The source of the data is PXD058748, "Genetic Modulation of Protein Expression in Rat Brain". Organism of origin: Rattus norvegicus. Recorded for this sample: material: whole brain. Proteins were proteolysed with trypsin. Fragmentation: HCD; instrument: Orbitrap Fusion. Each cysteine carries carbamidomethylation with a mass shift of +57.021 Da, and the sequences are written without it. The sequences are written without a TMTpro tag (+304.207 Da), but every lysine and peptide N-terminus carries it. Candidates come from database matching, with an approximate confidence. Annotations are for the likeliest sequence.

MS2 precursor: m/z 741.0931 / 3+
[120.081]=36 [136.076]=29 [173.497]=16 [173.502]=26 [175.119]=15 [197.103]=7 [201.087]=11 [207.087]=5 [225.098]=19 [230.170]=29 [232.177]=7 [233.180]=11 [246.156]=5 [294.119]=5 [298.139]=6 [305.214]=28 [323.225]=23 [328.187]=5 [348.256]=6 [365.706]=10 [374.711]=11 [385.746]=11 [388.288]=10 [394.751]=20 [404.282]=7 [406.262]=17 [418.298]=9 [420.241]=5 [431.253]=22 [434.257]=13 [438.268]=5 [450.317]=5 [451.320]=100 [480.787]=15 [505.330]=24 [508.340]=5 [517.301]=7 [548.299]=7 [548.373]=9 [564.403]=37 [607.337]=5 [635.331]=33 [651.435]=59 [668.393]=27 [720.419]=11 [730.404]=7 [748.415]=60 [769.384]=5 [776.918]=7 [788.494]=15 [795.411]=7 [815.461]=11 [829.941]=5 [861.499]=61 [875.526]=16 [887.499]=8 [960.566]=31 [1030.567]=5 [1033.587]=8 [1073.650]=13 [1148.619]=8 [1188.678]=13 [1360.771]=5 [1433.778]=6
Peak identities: 197.103 -> SH-CO internal; 207.087 -> SH-H2O internal; 225.098 -> SH internal; 305.214 -> cleaved tag; 328.187 -> VLD internal; 385.746 -> y(4)-H2O^2; 394.751 -> y(4)^2; 406.262 -> a(1); 434.257 -> b(1); 438.268 -> y(5)^2; 451.320 -> y(1); 517.301 -> y(7)^2; 548.299 -> b(2); 564.403 -> y(2); 607.337 -> a(3); 635.331 -> b(3); 651.435 -> y(3); 720.419 -> a(4); 730.404 -> b(4)-H2O; 748.415 -> b(4); 776.918 -> b(12)-H2O^2; 788.494 -> y(4); 861.499 -> b(5); 875.526 -> y(5); 960.566 -> b(6); 1033.587 -> y(7); 1073.650 -> b(7); 1148.619 -> y(8); 1188.678 -> b(8); 1360.771 -> y(10); 1433.778 -> b(11)
Interpretation: ENSLLVLDSASHSIK - very high
Modifications: only the fixed ones
Theoretical neutral mass: 2220.2611 Da
Precursor mass error: -1.6 ppm
Bonds covered: 13 of 14
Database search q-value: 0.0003
Source protein: E3 ubiquitin-protein ligase NHLRC1 (Nhlrc1, Q6IMG5)
Species: Rattus norvegicus
Stretches of unproven order: S9-A10